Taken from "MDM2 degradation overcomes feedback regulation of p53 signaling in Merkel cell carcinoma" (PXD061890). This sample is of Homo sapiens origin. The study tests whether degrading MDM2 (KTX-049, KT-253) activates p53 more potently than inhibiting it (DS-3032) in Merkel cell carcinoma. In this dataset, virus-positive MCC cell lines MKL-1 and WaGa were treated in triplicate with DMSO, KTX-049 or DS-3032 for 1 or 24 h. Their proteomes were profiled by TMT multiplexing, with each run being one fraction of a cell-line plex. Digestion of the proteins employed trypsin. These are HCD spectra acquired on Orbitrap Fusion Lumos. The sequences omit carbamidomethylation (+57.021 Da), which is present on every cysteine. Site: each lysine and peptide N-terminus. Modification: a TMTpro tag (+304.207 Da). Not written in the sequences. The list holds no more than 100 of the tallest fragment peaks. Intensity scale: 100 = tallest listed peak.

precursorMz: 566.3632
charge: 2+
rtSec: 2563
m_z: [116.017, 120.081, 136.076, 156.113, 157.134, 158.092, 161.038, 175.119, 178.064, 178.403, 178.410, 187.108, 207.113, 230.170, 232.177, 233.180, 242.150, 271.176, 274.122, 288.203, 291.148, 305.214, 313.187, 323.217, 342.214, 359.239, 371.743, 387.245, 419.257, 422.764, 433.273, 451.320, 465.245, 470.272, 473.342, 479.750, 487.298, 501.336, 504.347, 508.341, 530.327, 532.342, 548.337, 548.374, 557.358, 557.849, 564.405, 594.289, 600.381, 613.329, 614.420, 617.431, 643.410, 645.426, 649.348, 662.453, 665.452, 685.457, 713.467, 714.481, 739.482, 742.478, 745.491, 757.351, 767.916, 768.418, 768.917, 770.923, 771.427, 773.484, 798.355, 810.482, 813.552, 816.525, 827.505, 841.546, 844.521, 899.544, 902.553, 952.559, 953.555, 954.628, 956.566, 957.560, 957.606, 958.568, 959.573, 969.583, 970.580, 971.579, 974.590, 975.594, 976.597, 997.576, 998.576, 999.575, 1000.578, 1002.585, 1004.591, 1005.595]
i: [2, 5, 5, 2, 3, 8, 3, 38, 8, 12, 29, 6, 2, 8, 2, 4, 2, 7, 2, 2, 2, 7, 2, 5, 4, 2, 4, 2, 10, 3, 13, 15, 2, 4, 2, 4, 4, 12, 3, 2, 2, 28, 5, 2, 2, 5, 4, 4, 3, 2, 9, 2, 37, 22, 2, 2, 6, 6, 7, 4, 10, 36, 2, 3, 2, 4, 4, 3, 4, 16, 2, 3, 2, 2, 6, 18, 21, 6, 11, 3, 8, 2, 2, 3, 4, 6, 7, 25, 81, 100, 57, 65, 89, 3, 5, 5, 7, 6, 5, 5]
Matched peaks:
158.092: y1-NH3
175.119: y1
271.176: y2-NH3
288.203: y2
305.214: cleaved tag
342.214: y3-NH3
359.239: y3
419.257: b1
470.272: y4-NH3
487.298: y4
504.347: a2
532.342: b2
557.358: p-H2O++
557.849: p-NH3++
600.381: y5
617.431: a3
645.426: b3
713.467: y6
745.491: a4
773.484: b4
816.525: a5
844.521: b5
957.606: b6
Proposed peptide: NLLQALR, very high, 99%
Modifications: only the fixed ones
Precursor mass error: +2.0 ppm
Matched intensity: 19%
Cleavages seen: 6 of 6
Protein: 3'-5' RNA nuclease TATDN2 (TATDN2, Q93075)
Taxon: Homo sapiens
Observed mass: 1130.712 Da
Residues the ladder does not order: none